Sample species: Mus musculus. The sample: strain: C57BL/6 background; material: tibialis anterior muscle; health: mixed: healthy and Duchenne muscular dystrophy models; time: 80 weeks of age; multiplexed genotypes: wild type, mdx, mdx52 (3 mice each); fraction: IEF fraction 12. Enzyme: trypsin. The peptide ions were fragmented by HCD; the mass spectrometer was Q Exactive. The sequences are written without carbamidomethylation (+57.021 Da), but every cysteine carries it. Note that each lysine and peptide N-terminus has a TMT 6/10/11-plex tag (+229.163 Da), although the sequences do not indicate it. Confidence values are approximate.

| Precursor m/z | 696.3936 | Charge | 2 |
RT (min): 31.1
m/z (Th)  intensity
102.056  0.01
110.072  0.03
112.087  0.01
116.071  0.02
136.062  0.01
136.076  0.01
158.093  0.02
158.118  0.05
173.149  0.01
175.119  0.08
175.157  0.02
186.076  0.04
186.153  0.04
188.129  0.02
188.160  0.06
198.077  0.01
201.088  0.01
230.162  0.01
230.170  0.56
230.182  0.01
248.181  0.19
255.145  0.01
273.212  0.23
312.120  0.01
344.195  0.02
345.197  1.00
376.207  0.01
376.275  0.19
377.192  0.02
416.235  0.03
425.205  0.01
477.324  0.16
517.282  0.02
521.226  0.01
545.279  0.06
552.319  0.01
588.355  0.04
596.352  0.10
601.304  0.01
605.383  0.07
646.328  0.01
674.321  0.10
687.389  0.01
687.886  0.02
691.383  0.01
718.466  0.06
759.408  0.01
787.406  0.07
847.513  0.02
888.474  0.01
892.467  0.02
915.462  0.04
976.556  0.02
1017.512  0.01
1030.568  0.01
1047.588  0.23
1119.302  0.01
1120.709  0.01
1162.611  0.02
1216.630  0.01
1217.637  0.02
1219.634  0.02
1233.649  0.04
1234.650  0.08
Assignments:
  345.20 b1
  230.17 tag ion
  1047.59 y7
  376.28 y1
  477.32 y2
  674.32 b4
  605.38 y3
  787.41 b5
  545.28 b3
  718.47 y4
  915.46 b6
  588.36 y3-NH3
  416.24 b2
  976.56 y6
  847.51 y5
  687.89 prec-NH3²⁺
  517.28 a3
  687.39 prec-H2O²⁺
  1030.57 y7-NH3
  201.09 internal AE
  759.41 a5
  646.33 a4
  102.06 immonium E
Assignment: N(deam)AEELQTK
Chance of being right: 99%
PTMs: deamidation on N1; Molecular formula: C54[13C]8H104N12[15N]2O21; Precursor mass error: +1.2 ppm; From protein: Apolipoprotein A-IV (Apoa4, P06728); Protein positions: 248-255; Taxon: Mus musculus; Observed mass: 1390.773 Da; Order not shown by the fragments: none